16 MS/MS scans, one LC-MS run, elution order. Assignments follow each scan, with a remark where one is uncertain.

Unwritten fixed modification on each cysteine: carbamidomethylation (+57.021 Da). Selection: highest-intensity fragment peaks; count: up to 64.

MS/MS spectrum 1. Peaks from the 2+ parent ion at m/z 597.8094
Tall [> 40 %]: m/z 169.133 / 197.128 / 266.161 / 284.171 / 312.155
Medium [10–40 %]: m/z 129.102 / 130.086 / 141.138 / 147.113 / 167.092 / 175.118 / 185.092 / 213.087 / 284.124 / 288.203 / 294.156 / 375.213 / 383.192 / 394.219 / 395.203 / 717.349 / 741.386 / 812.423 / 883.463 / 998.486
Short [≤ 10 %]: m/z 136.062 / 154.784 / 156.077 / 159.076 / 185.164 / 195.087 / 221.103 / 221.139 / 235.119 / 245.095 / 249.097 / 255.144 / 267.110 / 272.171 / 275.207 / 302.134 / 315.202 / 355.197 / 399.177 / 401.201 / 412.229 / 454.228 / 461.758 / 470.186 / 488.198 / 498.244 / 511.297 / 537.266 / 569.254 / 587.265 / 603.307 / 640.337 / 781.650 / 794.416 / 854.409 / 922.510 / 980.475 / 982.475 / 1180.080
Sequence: (+26.02)-VADAATEVQHK, probability 0.90
Share of listed intensity explained: 63% | Measured neutral mass: 1193.604 Da
Marked peaks: [(129.102, "y1-H2O+"), (130.086, "y1-NH3+"), (147.113, "y1+"), (169.133, "a2+"), (197.128, "b2+"), (266.161, "y2-H2O+"), (284.124, "internal ATE-H2O"), (284.171, "y2+"), (302.134, "internal ATE"), (312.155, "b3+"), (355.197, "a4+"), (383.192, "b4+"), (394.219, "y3-H2O+"), (395.203, "y3-NH3+"), (401.201, "internal ATEV"), (412.229, "y3+"), (454.228, "b5+"), (511.297, "y4+"), (537.266, "b6-H2O+"), (640.337, "y5+"), (741.386, "y6+"), (794.416, "y7-H2O+"), (812.423, "y7+"), (883.463, "y8+"), (980.475, "y9-H2O+"), (998.486, "y9+")]

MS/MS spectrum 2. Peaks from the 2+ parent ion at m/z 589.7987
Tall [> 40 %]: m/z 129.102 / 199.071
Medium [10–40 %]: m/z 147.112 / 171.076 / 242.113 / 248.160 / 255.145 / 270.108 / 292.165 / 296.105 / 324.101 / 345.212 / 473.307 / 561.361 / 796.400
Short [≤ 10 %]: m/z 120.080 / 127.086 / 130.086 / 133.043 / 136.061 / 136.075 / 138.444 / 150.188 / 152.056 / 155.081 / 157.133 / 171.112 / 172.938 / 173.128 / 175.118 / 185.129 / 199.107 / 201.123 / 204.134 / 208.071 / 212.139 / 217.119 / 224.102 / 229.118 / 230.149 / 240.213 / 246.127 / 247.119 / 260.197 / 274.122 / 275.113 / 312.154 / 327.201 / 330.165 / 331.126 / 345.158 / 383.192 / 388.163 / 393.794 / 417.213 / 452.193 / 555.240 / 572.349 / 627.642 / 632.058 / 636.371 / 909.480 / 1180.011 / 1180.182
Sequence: (+26.02)-DGAICYKPTK, probability 0.85 / something else, probability 0.15
Share of listed intensity explained: 72% | Measured neutral mass: 1177.583 Da
Marked peaks: [(129.102, "y1-H2O+"), (130.086, "y1-NH3+"), (133.043, "imm C(cam)"), (136.075, "imm Y"), (147.112, "y1+"), (157.133, "internal AI-CO"), (171.076, "a2+"), (171.112, "internal PT-CO"), (185.129, "internal AI"), (199.071, "b2+"), (199.107, "internal PT"), (230.149, "y2-H2O+"), (242.113, "a3+"), (246.127, "internal IC-CO"), (248.160, "y2+"), (270.108, "b3+"), (274.122, "internal IC"), (292.165, "internal YK"), (296.105, "internal CY-CO"), (324.101, "internal CY"), (327.201, "y3-H2O+"), (345.158, "internal AIC"), (345.212, "y3+"), (383.192, "b4+"), (452.193, "internal CYK"), (473.307, "y4+"), (636.371, "y5+"), (796.400, "y6+"), (909.480, "y7+")]

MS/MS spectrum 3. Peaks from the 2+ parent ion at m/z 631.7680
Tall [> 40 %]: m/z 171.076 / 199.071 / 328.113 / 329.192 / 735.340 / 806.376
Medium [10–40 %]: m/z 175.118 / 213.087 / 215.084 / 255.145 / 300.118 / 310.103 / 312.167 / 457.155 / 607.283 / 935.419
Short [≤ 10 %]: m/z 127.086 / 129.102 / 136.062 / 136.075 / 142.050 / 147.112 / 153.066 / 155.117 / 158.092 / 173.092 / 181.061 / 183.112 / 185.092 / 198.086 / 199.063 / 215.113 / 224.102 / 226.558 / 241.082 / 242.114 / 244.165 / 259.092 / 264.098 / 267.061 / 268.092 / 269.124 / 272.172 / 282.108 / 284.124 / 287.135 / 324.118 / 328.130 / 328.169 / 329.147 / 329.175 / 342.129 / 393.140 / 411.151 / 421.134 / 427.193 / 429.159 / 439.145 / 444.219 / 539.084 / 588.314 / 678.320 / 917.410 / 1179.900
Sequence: (+26.02)-DGEEAGAYDGPR, probability 0.85 / something else, probability 0.15
Share of listed intensity explained: 78% | Measured neutral mass: 1261.521 Da
Marked peaks: [(136.075, "imm Y"), (142.050, "b1+"), (158.092, "y1-NH3+"), (171.076, "a2+"), (175.118, "y1+"), (181.061, "b2-H2O+"), (199.071, "b2+"), (241.082, "internal EE-H2O"), (255.145, "y2-NH3+"), (259.092, "internal EE"), (272.172, "y2+"), (300.118, "a3+"), (310.103, "b3-H2O+"), (312.167, "y3-NH3+"), (328.113, "b3+"), (329.147, "internal EAGA"), (329.192, "y3+"), (427.193, "y4-NH3+"), (429.159, "a4+"), (439.145, "b4-H2O+"), (444.219, "y4+"), (457.155, "b4+"), (607.283, "y5+"), (678.320, "y6+"), (735.340, "y7+"), (806.376, "y8+"), (917.410, "y9-H2O+"), (935.419, "y9+")]

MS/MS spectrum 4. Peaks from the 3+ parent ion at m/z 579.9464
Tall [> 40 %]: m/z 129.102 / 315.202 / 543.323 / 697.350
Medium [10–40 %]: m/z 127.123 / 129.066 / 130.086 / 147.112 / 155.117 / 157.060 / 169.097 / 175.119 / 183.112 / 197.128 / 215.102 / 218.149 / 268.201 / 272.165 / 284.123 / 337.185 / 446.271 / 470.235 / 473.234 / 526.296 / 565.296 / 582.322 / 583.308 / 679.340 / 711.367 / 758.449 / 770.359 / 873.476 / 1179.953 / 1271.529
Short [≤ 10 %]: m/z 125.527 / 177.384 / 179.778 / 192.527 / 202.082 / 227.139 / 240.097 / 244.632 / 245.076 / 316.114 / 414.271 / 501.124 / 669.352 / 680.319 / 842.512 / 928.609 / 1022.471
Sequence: (+26.02)-KAAGIDEQENWHEGK, probability 0.80 / something else, probability 0.20
Measured neutral mass: 1736.817 Da
Marked peaks: [(127.123, "a1+"), (129.102, "y1-H2O+"), (130.086, "y1-NH3+"), (147.112, "y1+"), (155.117, "b1+"), (169.097, "b4-NH3++"), (337.185, "b4-NH3+"), (470.235, "y4+"), (565.296, "b6-NH3+"), (582.322, "b6+"), (711.367, "b7+"), (770.359, "y6+"), (1271.529, "y10+")]

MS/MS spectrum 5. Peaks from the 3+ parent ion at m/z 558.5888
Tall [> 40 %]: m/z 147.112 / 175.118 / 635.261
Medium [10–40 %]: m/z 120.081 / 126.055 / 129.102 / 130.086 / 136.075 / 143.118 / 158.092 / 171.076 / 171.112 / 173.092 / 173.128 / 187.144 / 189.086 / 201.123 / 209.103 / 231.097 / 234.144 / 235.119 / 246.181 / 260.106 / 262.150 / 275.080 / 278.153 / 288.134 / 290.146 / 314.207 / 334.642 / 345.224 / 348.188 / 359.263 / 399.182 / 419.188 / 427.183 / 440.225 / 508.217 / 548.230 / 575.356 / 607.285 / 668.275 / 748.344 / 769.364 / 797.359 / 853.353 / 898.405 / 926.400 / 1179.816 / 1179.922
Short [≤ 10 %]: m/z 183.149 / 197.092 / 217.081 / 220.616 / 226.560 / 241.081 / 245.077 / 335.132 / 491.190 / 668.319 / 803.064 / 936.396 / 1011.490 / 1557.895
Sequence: (+26.02)-EQRPMEELSEEDR, probability 0.80 / something else, probability 0.20
Measured neutral mass: 1672.745 Da
Marked peaks: [(158.092, "y1-NH3+"), (175.118, "y1+"), (220.616, "b3++"), (290.146, "y2+"), (399.182, "b6++"), (419.188, "y3+"), (440.225, "b3+"), (548.230, "y4+"), (635.261, "y5+"), (668.319, "b5+"), (748.344, "y6+"), (769.364, "a6+"), (797.359, "b6+"), (898.405, "a7+"), (926.400, "b7+")]

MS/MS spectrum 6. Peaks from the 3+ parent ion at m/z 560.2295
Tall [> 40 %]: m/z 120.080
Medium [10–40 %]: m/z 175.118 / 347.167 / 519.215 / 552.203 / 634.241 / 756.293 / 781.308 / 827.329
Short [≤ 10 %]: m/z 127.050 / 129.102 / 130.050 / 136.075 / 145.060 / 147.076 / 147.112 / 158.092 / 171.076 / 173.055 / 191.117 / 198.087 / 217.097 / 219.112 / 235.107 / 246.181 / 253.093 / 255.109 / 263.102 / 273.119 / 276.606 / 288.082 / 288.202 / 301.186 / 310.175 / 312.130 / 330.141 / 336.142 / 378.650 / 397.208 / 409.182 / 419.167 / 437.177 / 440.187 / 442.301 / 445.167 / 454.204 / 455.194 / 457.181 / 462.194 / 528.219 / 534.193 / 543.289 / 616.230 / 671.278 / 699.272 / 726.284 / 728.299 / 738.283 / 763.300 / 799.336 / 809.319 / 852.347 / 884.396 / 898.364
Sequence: (+26.02)-SGEHDFGAAFDGDGDR, probability 0.90
Share of listed intensity explained: 87% | Measured neutral mass: 1677.667 Da
Marked peaks: [(120.080, "imm F"), (145.060, "internal DG-CO"), (158.092, "y1-NH3+"), (171.076, "b2+"), (173.055, "internal DG"), (175.118, "y1+"), (191.117, "internal AF-CO"), (219.112, "internal AF"), (235.107, "internal DF-CO"), (253.093, "internal HD"), (263.102, "internal DF"), (273.119, "y2-NH3+"), (276.606, "b5++"), (288.082, "internal DGD"), (330.141, "y3-NH3+"), (347.167, "y3+"), (378.650, "b7++"), (409.182, "a4+"), (419.167, "b4-H2O+"), (437.177, "b4+"), (445.167, "y4-NH3+"), (457.181, "internal HDFG"), (462.194, "y4+"), (519.215, "y5+"), (534.193, "b5-H2O+"), (552.203, "b5+"), (616.230, "y6-H2O+"), (634.241, "y6+"), (671.278, "a6+"), (699.272, "b6+"), (728.299, "a7+"), (738.283, "b7-H2O+"), (756.293, "b7+"), (763.300, "y7-H2O+"), (781.308, "y7+"), (799.336, "a8+"), (809.319, "b8-H2O+"), (827.329, "b8+"), (852.347, "y8+"), (898.364, "b9+")]

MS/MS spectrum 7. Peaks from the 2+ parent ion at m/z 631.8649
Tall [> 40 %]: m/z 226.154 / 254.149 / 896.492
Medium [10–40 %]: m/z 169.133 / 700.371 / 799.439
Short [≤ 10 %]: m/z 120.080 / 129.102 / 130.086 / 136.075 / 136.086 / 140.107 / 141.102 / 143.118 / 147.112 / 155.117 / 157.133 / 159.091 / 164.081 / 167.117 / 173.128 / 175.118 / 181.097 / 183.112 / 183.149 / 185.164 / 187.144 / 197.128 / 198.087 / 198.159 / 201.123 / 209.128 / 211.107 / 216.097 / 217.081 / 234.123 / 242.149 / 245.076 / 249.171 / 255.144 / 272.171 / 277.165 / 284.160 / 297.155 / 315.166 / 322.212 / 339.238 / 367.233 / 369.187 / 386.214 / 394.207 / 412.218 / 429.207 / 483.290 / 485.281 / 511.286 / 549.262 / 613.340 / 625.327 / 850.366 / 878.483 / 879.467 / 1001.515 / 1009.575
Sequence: (+26.02)-LNIPVSQVNPR, probability 0.90
Share of listed intensity explained: 78% | Measured neutral mass: 1261.715 Da
Marked peaks: [(140.107, "b1+"), (169.133, "internal PV-CO"), (175.118, "y1+"), (197.128, "internal PV"), (198.087, "internal SQ-H2O"), (216.097, "internal SQ"), (226.154, "a2+"), (254.149, "b2+"), (255.144, "y2-NH3+"), (272.171, "y2+"), (284.160, "internal PVS"), (297.155, "internal VSQ-H2O"), (315.166, "internal VSQ"), (339.238, "a3+"), (367.233, "b3+"), (369.187, "y3-NH3+"), (386.214, "y3+"), (412.218, "internal PVSQ"), (429.207, "internal SQVN"), (485.281, "y4+"), (511.286, "internal PVSQV"), (613.340, "y5+"), (625.327, "internal PVSQVN"), (700.371, "y6+"), (799.439, "y7+"), (878.483, "y8-H2O+"), (879.467, "y8-NH3+"), (896.492, "y8+"), (1009.575, "y9+")]

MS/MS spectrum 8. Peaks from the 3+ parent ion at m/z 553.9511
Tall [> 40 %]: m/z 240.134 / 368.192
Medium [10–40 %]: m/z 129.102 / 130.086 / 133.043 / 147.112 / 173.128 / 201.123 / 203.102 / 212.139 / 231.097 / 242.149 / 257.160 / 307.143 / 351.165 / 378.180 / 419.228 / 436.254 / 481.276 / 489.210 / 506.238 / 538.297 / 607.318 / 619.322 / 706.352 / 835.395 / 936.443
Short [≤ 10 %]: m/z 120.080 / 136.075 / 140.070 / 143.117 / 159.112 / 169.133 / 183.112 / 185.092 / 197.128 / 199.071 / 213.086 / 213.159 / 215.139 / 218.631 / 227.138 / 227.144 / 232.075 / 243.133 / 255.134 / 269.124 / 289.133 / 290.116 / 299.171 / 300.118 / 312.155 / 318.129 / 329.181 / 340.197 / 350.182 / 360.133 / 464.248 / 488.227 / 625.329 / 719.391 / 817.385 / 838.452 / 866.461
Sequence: (+26.02)-VNQIGSVTESLQACK, probability 0.70 / (+26.02)-VNQIGSVTESIQACK, probability 0.15
I/L variants: identical fragment masses.
Measured neutral mass: 1658.831 Da
Marked peaks for the leading candidate: [(129.102, "y1-H2O+"), (130.086, "y1-NH3+"), (133.043, "imm C(cam)"), (147.112, "y1+"), (173.128, "internal VT-CO"), (183.112, "internal VT-H2O"), (201.123, "internal VT"), (203.102, "internal TE-CO"), (212.139, "a2+"), (213.086, "internal TE-H2O"), (231.097, "internal TE"), (232.075, "internal AC"), (240.134, "b2+"), (242.149, "internal QI"), (289.133, "y2-H2O+"), (290.116, "y2-NH3+"), (299.171, "internal QIG"), (300.118, "internal TES-H2O"), (307.143, "y2+"), (318.129, "internal TES"), (329.181, "internal SLQ"), (340.197, "a3+"), (350.182, "b3-H2O+"), (351.165, "b3-NH3+"), (360.133, "internal QAC"), (368.192, "b3+"), (378.180, "y3+"), (464.248, "b4-NH3+"), (481.276, "b4+"), (488.227, "y4-H2O+"), (489.210, "y4-NH3+"), (506.238, "y4+"), (538.297, "b5+"), (607.318, "b6-H2O+"), (619.322, "y5+"), (625.329, "b6+"), (706.352, "y6+"), (817.385, "y7-H2O+"), (835.395, "y7+"), (936.443, "y8+")]

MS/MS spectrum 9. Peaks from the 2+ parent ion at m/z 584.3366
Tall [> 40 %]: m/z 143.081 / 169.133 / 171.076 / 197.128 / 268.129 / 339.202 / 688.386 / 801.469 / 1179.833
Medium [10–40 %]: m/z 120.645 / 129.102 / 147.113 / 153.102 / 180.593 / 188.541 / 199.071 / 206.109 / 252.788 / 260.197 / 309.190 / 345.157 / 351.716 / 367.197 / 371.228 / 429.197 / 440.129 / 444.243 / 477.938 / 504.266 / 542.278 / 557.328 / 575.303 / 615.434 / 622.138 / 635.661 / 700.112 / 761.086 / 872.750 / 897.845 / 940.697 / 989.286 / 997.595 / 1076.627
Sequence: (+26.02)-SGPVILADEIK, probability 0.85 / something else, probability 0.15
Share of listed intensity explained: 60% | Measured neutral mass: 1166.659 Da
Marked peaks: [(129.102, "y1-H2O+"), (143.081, "a2+"), (147.113, "y1+"), (169.133, "internal PV-CO"), (171.076, "b2+"), (197.128, "internal PV"), (260.197, "y2+"), (268.129, "b3+"), (339.202, "a4+"), (367.197, "b4+"), (371.228, "y3-H2O+"), (429.197, "internal LADE"), (504.266, "y4+"), (575.303, "y5+"), (688.386, "y6+"), (801.469, "y7+"), (997.595, "y9+")]

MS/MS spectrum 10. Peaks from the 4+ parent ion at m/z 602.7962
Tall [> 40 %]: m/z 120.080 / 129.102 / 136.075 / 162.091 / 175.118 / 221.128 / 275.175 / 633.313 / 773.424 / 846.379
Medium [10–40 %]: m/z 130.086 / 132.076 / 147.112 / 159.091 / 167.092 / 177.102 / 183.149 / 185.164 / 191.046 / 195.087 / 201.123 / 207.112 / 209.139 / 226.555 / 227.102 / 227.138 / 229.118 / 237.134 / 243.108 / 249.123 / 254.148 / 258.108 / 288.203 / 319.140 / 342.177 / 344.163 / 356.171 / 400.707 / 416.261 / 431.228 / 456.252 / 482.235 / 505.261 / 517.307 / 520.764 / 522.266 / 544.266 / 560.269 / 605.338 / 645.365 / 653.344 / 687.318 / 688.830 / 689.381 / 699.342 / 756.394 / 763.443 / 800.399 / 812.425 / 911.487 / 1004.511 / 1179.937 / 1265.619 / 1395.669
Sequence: (+26.02)-YLQEAFHVEPEEHQQTLQR, probability 0.85 / something else, probability 0.15
Share of listed intensity explained: 40% | Measured neutral mass: 2407.156 Da
Marked peaks: [(120.080, "imm F"), (136.075, "imm Y"), (162.091, "a1+"), (175.118, "y1+"), (275.175, "a2+"), (356.171, "internal AFH"), (416.261, "y3+"), (431.228, "b3+"), (517.307, "y4+"), (544.266, "y13+++"), (560.269, "b4+"), (633.313, "y10++"), (645.365, "y5+"), (688.830, "y11-H2O++"), (756.394, "y6-NH3+"), (773.424, "y6+"), (1265.619, "y10+")]

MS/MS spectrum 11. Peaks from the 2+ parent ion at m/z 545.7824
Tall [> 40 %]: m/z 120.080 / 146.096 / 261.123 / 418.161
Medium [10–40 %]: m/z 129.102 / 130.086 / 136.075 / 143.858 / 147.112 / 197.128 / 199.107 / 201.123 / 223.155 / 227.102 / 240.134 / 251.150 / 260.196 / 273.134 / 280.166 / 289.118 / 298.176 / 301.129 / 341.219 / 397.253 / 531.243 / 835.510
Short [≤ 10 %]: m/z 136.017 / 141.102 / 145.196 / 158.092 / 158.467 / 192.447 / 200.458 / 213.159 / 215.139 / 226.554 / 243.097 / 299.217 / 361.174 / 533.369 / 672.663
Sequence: (+26.02)-FDELYHLK, probability 0.90
Share of listed intensity explained: 65% | Measured neutral mass: 1089.550 Da
Marked peaks: [(120.080, "imm F"), (129.102, "y1-H2O+"), (130.086, "y1-NH3+"), (136.075, "imm Y"), (146.096, "a1+"), (147.112, "y1+"), (223.155, "internal HL-CO"), (251.150, "internal HL"), (260.196, "y2+"), (261.123, "a2+"), (273.134, "internal YH-CO"), (289.118, "b2+"), (301.129, "internal YH"), (397.253, "y3+"), (418.161, "b3+"), (531.243, "b4+")]

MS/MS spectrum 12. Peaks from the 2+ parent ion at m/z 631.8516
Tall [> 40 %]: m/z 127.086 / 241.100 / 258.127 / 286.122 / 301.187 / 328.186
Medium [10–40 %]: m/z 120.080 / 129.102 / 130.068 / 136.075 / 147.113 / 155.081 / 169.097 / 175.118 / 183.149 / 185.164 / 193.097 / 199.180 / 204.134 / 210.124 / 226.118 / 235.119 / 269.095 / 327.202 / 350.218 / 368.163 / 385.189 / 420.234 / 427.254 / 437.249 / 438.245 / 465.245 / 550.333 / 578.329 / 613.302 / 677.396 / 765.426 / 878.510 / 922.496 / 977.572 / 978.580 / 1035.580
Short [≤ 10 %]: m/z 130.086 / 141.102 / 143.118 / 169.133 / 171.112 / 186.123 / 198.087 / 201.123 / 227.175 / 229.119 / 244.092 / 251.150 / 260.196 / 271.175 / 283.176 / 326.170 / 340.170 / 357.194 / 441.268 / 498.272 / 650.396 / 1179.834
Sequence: (+26.02)-QMVIDVLHPGK, probability 0.90
Share of listed intensity explained: 63% | Measured neutral mass: 1261.689 Da
Marked peaks: [(127.086, "a1+"), (129.102, "y1-H2O+"), (130.086, "y1-NH3+"), (147.113, "y1+"), (155.081, "b1+"), (186.123, "y2-H2O+"), (201.123, "internal ID-CO"), (204.134, "y2+"), (229.119, "internal ID"), (235.119, "internal HP"), (251.150, "internal LH"), (258.127, "a2+"), (269.095, "b2-NH3+"), (283.176, "y3-H2O+"), (286.122, "b2+"), (301.187, "y3+"), (328.186, "internal VID"), (350.218, "internal VLH"), (357.194, "a3+"), (368.163, "b3-NH3+"), (385.189, "b3+"), (420.234, "y4-H2O+"), (427.254, "internal VIDV"), (438.245, "y4+"), (441.268, "internal IDVL"), (465.245, "internal DVLH"), (498.272, "b4+"), (613.302, "b5+"), (650.396, "y6+"), (765.426, "y7+"), (878.510, "y8+"), (977.572, "y9+"), (978.580, "y9+ isotope")]

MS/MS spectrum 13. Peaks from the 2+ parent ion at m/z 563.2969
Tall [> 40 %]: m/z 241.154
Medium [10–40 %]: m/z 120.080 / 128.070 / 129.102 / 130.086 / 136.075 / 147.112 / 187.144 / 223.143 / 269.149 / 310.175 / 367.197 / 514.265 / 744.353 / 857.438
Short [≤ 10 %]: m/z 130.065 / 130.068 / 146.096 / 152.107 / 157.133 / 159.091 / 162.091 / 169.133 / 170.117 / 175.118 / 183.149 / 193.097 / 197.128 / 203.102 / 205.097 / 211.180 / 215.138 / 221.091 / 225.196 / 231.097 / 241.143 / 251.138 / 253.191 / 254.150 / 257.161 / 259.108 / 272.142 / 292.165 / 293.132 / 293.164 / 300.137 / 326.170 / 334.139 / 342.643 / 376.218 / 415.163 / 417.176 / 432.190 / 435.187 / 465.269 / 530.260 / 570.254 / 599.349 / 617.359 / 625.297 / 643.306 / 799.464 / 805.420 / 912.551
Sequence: (+26.02)-ELLTEFGYK, probability 0.85 / something else, probability 0.15
Share of listed intensity explained: 73% | Measured neutral mass: 1124.579 Da
Marked peaks: [(120.080, "imm F"), (128.070, "a1+"), (129.102, "y1-H2O+"), (130.086, "y1-NH3+"), (136.075, "imm Y"), (147.112, "y1+"), (187.144, "internal LT-CO"), (193.097, "internal GY-CO"), (197.128, "internal LT-H2O"), (203.102, "internal TE-CO"), (205.097, "internal FG"), (215.138, "internal LT"), (221.091, "internal GY"), (231.097, "internal TE"), (241.154, "a2+"), (251.138, "b2-H2O+"), (269.149, "b2+"), (292.165, "y2-H2O+"), (310.175, "y2+"), (334.139, "internal EFG"), (367.197, "y3+"), (435.187, "internal TEFG"), (465.269, "b4-H2O+"), (514.265, "y4+"), (625.297, "y5-H2O+"), (643.306, "y5+"), (744.353, "y6+"), (857.438, "y7+")]

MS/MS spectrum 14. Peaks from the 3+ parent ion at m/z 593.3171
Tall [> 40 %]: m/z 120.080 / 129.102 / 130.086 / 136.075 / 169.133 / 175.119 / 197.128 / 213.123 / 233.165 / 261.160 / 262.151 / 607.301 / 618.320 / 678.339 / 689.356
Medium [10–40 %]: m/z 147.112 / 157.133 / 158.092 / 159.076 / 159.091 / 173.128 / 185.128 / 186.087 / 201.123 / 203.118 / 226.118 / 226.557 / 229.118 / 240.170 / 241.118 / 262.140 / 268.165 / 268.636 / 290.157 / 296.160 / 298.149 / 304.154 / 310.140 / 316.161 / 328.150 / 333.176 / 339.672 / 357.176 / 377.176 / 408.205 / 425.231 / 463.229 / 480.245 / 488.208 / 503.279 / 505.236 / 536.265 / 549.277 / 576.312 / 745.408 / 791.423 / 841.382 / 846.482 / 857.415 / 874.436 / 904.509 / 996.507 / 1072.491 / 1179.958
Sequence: (+26.02)-LMHQAALLGQALQDSR, probability 0.85 / something else, probability 0.15
Share of listed intensity explained: 38% | Measured neutral mass: 1776.929 Da
Marked peaks: [(158.092, "y1-NH3+"), (175.119, "y1+"), (262.151, "y2+"), (268.636, "b4++"), (304.154, "b5++"), (339.672, "b6++"), (357.176, "internal LQD"), (377.176, "y3+"), (408.205, "b3+"), (488.208, "y4-NH3+"), (505.236, "y4+"), (536.265, "b4+"), (607.301, "b5+"), (618.320, "y5+"), (678.339, "b6+"), (689.356, "y6+"), (791.423, "b7+"), (857.415, "y8-NH3+"), (874.436, "y8+"), (904.509, "b8+")]

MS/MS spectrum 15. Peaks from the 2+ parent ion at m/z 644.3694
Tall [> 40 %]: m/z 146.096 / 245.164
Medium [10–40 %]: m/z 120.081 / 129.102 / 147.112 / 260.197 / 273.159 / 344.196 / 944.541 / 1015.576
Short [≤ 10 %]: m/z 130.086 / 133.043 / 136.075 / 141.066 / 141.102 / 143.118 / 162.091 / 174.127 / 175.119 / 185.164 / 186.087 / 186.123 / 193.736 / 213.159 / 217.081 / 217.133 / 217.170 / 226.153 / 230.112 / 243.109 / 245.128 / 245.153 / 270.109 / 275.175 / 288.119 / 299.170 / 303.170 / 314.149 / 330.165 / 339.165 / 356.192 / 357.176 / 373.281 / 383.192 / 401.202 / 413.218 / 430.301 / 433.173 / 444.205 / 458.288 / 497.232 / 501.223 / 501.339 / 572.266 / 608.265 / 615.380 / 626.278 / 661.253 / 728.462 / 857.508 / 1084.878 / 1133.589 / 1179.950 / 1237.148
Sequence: (+26.02)-VFASELNAGIIK, probability 0.85 / something else, probability 0.15
Share of listed intensity explained: 59% | Measured neutral mass: 1286.724 Da
Marked peaks: [(120.081, "imm F"), (129.102, "y1-H2O+"), (130.086, "y1-NH3+"), (147.112, "y1+"), (186.087, "internal NA"), (217.081, "internal SE"), (243.109, "internal NAG"), (245.164, "a2+"), (260.197, "y2+"), (270.109, "internal ASE-H2O"), (273.159, "b2+"), (288.119, "internal ASE"), (299.170, "internal LNA"), (330.165, "internal SEL"), (339.165, "internal ELN-H2O"), (344.196, "b3+"), (356.192, "internal LNAG"), (357.176, "internal ELN"), (373.281, "y3+"), (401.202, "internal ASEL"), (413.218, "b4-H2O+"), (430.301, "y4+"), (444.205, "internal SELN"), (501.339, "y5+"), (615.380, "y6+"), (728.462, "y7+"), (857.508, "y8+"), (944.541, "y9+"), (1015.576, "y10+")]

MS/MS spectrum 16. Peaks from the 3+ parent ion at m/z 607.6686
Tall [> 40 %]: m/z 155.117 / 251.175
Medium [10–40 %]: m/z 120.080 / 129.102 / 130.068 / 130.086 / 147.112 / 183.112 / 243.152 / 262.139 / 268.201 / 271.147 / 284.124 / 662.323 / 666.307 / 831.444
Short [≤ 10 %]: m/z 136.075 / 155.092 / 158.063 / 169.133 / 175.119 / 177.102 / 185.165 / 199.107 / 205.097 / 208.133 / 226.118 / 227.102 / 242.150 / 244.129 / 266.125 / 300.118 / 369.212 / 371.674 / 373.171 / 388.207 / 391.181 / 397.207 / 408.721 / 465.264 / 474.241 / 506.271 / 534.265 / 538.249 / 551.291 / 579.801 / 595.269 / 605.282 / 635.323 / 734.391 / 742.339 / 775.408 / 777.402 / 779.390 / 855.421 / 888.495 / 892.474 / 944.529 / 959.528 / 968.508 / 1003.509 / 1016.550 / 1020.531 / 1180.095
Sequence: (+26.02)-LKPEGLHQLLAGFEDK, probability 0.85 / something else, probability 0.15
Share of listed intensity explained: 56% | Measured neutral mass: 1819.984 Da
Marked peaks: [(120.080, "imm F"), (129.102, "y1-H2O+"), (130.086, "y1-NH3+"), (147.112, "y1+"), (177.102, "internal GF-CO"), (199.107, "internal PE-CO"), (205.097, "internal GF"), (227.102, "internal PE"), (242.150, "internal QL"), (244.129, "y2-H2O+"), (251.175, "b2-NH3+"), (262.139, "y2+"), (266.125, "internal HQ"), (268.201, "b2+"), (284.124, "internal PEG"), (373.171, "y3-H2O+"), (391.181, "y3+"), (397.207, "internal PEGL"), (465.264, "b8++"), (534.265, "internal PEGLH"), (538.249, "y4+"), (595.269, "y5+"), (662.323, "internal PEGLHQ"), (666.307, "y6+"), (777.402, "y14++"), (779.390, "y7+"), (892.474, "y8+"), (1003.509, "y9-NH3+"), (1020.531, "y9+")]

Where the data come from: Material from Homo sapiens was analysed. The peptides come from proteins digested with trypsin. The spectra come from Q Exactive HF, and fragmentation was by HCD.